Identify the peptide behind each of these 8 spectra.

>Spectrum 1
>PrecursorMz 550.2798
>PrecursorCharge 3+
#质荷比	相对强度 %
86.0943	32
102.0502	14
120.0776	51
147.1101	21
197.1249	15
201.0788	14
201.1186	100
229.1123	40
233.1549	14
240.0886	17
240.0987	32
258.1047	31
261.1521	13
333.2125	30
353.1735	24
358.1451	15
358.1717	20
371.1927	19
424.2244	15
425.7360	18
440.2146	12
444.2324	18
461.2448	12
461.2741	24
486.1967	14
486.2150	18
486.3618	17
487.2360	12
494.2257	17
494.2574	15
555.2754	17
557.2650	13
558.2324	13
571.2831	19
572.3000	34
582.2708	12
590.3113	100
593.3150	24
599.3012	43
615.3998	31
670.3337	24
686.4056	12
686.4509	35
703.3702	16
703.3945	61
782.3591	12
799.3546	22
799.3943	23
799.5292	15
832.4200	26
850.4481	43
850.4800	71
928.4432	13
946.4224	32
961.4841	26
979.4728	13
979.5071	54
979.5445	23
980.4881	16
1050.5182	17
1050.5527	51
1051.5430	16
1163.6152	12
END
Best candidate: DIEQIAEFLEQSVK 99%
Error: -10.9 ppm
Cleavages seen: 9 of 13
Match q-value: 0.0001
Order not shown by the fragments: D1-Q4, S12-V13
Assigned peaks:
mz,ion
147.1101,y1
333.2125,y3
461.2741,y4
590.3113,y5
703.3945,y6
850.4800,y7
425.7360,y7^2
979.5071,y8
1050.5527,y9
1163.6152,y10
486.2150,b4
599.3012,b5
670.3337,b6
799.3943,b7
572.3000,y5-H2O
961.4841,y8-H2O
582.2708,b5-NH3
782.3591,b7-NH3
928.4432,b8-H2O
371.1927,internal-IEQ
86.0943,L/I immonium

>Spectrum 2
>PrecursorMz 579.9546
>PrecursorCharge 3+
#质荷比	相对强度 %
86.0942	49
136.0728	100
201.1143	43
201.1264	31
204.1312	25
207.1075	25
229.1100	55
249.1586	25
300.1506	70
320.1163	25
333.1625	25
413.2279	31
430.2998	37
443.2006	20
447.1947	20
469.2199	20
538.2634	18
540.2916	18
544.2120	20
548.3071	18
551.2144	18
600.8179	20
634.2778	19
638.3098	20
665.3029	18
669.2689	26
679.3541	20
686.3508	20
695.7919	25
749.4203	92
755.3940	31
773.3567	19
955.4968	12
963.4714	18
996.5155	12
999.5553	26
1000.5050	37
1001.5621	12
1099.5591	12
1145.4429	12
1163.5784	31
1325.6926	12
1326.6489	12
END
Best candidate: DLAIYYSYGDFLLGK 90%
Error: -13.9 ppm
Cleavages seen: 5 of 14
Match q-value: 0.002
Order not shown by the fragments: D1-L2, I4-Y8, G9-F11, G14-K15
Assigned peaks:
mz,ion
204.1312,y2
430.2998,y4
749.4203,y7
755.3940,y13^2
300.1506,b3
201.1264,a2
86.0942,L/I immonium
136.0728,Y immonium

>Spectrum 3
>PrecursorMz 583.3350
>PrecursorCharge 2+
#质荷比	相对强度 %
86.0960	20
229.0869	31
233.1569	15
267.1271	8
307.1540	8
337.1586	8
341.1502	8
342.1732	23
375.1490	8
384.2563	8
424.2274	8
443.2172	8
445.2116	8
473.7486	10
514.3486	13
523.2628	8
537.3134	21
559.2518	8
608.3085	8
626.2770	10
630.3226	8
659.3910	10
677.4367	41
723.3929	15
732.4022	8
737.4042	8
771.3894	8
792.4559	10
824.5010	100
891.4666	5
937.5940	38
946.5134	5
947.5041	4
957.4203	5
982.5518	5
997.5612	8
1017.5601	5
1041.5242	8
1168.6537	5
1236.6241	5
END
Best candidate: NNIFYILLR 90%
Error: -8.6 ppm
Cleavages seen: 3 of 8
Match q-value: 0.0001
Order not shown by the fragments: Y5-R9
Assigned peaks:
mz,ion
677.4367,y5
824.5010,y6
937.5940,y7
342.1732,b3
384.2563,y3-NH3
86.0960,L/I immonium

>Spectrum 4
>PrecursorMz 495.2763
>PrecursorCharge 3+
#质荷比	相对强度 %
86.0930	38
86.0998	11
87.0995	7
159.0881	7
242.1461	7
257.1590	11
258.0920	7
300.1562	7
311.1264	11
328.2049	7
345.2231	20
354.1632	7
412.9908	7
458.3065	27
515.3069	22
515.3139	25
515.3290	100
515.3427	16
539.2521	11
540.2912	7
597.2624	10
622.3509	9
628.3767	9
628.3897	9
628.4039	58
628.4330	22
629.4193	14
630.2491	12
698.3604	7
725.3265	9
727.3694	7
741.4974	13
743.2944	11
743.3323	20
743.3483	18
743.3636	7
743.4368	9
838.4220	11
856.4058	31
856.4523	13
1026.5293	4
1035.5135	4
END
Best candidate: QEAIDWLLGLAVR 90%
Error: -8.3 ppm
Cleavages seen: 5 of 12
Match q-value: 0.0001
Order not shown by the fragments: Q1-W6, A11-R13
Assigned peaks:
mz,ion
345.2231,y3
458.3065,y4
515.3290,y5
628.4039,y6
741.4974,y7
743.3323,b6
856.4058,b7
1026.5293,b9
257.1590,y2-NH3
539.2521,b5-H2O
725.3265,b6-H2O
300.1562,internal-AID

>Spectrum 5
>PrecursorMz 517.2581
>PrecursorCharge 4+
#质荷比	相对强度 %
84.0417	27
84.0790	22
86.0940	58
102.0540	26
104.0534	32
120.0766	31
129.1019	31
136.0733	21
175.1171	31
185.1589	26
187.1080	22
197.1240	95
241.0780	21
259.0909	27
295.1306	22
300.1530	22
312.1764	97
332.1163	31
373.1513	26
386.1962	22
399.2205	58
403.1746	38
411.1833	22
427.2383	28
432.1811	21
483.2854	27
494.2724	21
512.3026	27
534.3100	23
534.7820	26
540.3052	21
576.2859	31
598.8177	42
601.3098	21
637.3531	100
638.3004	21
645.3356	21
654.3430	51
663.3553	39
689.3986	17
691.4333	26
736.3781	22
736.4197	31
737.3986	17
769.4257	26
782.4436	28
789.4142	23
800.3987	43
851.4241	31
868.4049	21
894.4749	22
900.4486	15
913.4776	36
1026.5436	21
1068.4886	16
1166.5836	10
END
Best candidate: IVGELEQMVSEDVPLDHR 90%
Error: -5.7 ppm
Cleavages seen: 8 of 17
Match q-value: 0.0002
Order not shown by the fragments: I1-E4, E6-M8, V9-E11, P14-D16
Assigned peaks:
mz,ion
175.1171,y1
312.1764,y2
637.3531,y5
736.4197,y6
851.4241,y7
1166.5836,y10
399.2205,b4
512.3026,b5
900.4486,b8
300.1530,internal-GEL
86.0940,L/I immonium
102.0540,E immonium
104.0534,M immonium

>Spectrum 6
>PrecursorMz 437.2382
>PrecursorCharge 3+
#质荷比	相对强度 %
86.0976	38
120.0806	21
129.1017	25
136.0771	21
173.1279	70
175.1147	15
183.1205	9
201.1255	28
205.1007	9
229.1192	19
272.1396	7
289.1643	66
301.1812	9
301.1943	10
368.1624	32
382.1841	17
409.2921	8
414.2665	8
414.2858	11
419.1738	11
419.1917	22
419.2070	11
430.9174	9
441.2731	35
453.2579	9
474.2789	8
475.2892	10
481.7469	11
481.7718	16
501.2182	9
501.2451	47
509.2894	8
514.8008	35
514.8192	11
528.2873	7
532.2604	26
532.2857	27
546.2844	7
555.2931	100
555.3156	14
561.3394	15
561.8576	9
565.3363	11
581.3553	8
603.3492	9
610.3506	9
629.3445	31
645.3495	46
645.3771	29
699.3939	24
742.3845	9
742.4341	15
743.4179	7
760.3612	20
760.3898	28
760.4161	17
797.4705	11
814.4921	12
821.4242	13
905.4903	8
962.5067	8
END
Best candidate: TVFGYLKPDNR 99%
Error: +7.7 ppm
Cleavages seen: 7 of 10
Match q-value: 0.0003
Order not shown by the fragments: T1-V2, P8-D9, N10-R11
Assigned peaks:
mz,ion
289.1643,y2
501.2451,y4
629.3445,y5
742.4341,y6
905.4903,y7
962.5067,y8
555.2931,y9^2
201.1255,b2
272.1396,y2-NH3
546.2844,y9-H2O^2
173.1279,a2
205.1007,internal-FG
368.1624,internal-FGY
86.0976,L/I immonium
120.0806,F immonium
136.0771,Y immonium

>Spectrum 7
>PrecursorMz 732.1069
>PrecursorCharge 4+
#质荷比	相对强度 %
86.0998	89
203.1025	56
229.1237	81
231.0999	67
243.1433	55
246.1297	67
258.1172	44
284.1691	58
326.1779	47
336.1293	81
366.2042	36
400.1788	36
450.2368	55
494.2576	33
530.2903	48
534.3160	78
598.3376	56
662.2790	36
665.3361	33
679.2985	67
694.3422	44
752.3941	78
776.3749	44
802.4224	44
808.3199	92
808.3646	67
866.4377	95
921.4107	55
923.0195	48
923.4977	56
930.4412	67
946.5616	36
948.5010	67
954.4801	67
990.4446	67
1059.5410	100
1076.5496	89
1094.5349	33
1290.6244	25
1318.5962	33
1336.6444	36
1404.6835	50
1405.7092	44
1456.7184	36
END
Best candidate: TEYGDLELC[Carbamidomethyl]IEVVDNVQDAIDHIHK 90%
Error: +4.2 ppm
Cleavages seen: 11 of 24
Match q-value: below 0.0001
Order not shown by the fragments: T1-E2, Y3-L6, C9-I10, E11-V12, D14-V16, D18-D21, H22-I23, H24-K25
Assigned peaks:
mz,ion
284.1691,y2
534.3160,y4
948.5010,y8
1076.5496,y9
1404.6835,y12
752.3941,y13^2
866.4377,y15^2
1059.5410,y18^2
231.0999,b2
679.2985,b6
808.3199,b7
921.4107,b8
694.3422,y12-NH3^2
203.1025,a2

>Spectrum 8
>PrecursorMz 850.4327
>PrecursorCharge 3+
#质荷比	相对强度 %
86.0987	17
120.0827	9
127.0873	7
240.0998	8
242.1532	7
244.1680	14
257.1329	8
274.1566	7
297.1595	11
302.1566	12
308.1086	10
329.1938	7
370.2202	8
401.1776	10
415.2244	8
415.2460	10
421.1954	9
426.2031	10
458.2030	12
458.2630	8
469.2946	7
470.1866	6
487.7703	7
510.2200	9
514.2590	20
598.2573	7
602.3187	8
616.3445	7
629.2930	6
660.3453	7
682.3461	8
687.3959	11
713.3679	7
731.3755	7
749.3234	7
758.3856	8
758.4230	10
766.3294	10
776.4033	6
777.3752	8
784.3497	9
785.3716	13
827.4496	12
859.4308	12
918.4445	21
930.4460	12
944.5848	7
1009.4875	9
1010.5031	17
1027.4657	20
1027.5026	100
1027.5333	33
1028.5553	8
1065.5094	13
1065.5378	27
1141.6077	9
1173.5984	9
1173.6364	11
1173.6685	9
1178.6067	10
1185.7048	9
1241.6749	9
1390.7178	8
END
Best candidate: VLQQFAAC[Carbamidomethyl]FLETLPAQEEQTPK as its M+1 isotope 90%
Cleavages seen: 11 of 21
Order not shown by the fragments: V1-F5, E11-L13, Q16-E17, E18-T20, P21-K22
Assigned peaks:
mz,ion
244.1680,y2
602.3187,y5
859.4308,y7
930.4460,y8
1027.5026,y9
514.2590,y9^2
616.3445,b5
687.3959,b6
758.4230,b7
918.4445,b8
1065.5094,b9
1178.6067,b10
1009.4875,y9-H2O
297.1595,internal-PAQ
421.1954,internal-C[Carbamidomethyl]FL
426.2031,internal-PAQE
86.0987,L/I immonium
120.0827,F immonium

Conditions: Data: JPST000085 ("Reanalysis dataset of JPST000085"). Sample organism: Homo sapiens. Deep single-shot proteome profiling of a human induced pluripotent stem cell line using a two-meter monolithic silica C18 capillary column without prefractionation. There are no experimental groups; runs appear to be repeated analyses of three samples. The digestion used trypsin. For these measurements the instrument was TripleTOF 5600.